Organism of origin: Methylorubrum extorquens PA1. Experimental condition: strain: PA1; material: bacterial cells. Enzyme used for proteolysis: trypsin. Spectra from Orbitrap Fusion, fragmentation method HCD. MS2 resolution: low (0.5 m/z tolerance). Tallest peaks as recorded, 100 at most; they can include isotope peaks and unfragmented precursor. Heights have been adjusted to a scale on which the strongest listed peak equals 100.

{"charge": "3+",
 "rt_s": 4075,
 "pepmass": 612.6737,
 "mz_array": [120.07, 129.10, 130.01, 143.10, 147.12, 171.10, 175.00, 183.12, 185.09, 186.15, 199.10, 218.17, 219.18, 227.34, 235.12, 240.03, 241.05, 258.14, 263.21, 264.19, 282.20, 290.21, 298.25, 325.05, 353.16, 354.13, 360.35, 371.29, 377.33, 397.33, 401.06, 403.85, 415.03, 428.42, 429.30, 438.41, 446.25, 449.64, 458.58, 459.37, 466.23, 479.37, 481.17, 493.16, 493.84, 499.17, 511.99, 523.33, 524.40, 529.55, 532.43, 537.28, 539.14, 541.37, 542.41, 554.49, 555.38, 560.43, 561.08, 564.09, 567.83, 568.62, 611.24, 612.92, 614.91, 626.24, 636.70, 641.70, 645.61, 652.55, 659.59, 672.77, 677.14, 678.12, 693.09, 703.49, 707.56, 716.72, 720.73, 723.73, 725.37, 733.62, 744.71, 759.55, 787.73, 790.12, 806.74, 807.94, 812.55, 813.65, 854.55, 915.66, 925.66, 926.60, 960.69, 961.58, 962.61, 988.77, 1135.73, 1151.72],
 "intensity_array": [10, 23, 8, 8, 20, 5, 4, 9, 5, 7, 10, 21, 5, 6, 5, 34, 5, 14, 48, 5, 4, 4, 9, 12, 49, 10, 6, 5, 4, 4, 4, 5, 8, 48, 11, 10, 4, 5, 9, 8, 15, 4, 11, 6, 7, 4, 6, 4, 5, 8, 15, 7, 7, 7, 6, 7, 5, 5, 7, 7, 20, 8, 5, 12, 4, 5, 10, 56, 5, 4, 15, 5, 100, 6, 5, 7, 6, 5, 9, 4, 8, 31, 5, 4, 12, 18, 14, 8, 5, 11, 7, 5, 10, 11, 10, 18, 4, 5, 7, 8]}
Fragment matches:
147.12: y1 +K
218.17: y2 +A
428.42: y4 +PI
541.37: y5 +I
532.43: y9^2
567.83: y10^2 +A
641.70: y11^2 +F
677.14: y12^2 +A
733.62: y13^2 +I
790.12: y14^2 +L
258.14: b2 +EQ
371.29: b3 +L
129.10: y1-H2O
524.40: y5-NH3
240.03: b2-H2O
353.16: b3-H2O
466.23: b4-H2O
120.07: immonium F
354.13: b3-H2O+i
429.30: y4+i
Putative IDs:
#1 EQLIAFAEQHQIPIAK, near certain
PTMs: none; Formula: C84H134N22O24; Calculated monoisotopic mass: 1834.9941 Da; Matched intensity: 46%; Protein: Argininosuccinate synthase (argG, A0A1S1P3R3); Protein positions: 163-178; Stretches of unproven order: E1-Q2, E8-Q11, P13-I14